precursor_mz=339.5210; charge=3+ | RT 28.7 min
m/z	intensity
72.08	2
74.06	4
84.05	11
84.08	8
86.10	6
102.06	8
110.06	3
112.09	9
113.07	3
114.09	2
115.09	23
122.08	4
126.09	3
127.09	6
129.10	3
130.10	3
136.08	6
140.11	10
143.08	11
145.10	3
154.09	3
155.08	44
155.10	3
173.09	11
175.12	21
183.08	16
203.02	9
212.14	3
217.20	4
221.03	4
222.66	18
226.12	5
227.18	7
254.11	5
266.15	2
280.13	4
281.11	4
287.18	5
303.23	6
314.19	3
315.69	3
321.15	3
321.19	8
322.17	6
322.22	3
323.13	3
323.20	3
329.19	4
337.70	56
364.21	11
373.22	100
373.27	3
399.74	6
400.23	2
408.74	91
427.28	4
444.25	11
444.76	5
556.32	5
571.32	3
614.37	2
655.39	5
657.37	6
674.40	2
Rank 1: EAAATEIRR (prob. 99%)
PTMs: none; Calculated monoisotopic mass: 1015.5411 Da; Error: +0.1 ppm; Matched intensity: 69%; Protein: C-terminal-binding protein 2 (CTBP2, P56545); Residues: 335-343; Species: Homo sapiens
Fragment matches:
72.08	2	?
74.06	4	imm T
84.05	11	imm E-H2O
84.08	8	?
86.10	6	imm L/I
102.06	8	a1
110.06	3	?
112.09	9	imm R-NH3
113.07	3	?
114.09	2	?
115.09	23	AA-CO internal
122.08	4	?
126.09	3	?
127.09	6	?
129.10	3	?
130.10	3	?
136.08	6	?
140.11	10	?
143.08	11	AA internal
145.10	3	?
154.09	3	?
155.08	44	?
155.10	3	?
173.09	11	a2
175.12	21	y1
183.08	16	b2-H2O
203.02	9	?
212.14	3	?
217.20	4	?
221.03	4	?
222.66	18	y3²⁺
226.12	5	?
227.18	7	?
254.11	5	b3-H2O
266.15	2	?
280.13	4	?
281.11	4	?
287.18	5	y4²⁺
303.23	6	?
314.19	3	y2-NH3
315.69	3	?
321.15	3	?
321.19	8	?
322.17	6	?
322.22	3	?
323.13	3	?
323.20	3	?
329.19	4	y5-NH3²⁺
337.70	56	y5²⁺
364.21	11	y6-H2O²⁺
373.22	100	y6²⁺
373.27	3	?
399.74	6	y7-H2O²⁺
400.23	2	y7-NH3²⁺
408.74	91	y7²⁺
427.28	4	y3-NH3
444.25	11	y8²⁺
444.76	5	?
556.32	5	y4-NH3
571.32	3	?
614.37	2	?
655.39	5	?
657.37	6	y5-NH3
674.40	2	y5

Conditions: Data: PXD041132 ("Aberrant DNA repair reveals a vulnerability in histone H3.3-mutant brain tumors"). Material from Homo sapiens was analysed. Sample conditions: strain: U2OS; material: cells (histone gel bands from total extract). Protease: trypsin. Spectra were acquired by HCD fragmentation; the instrument was Q Exactive HF.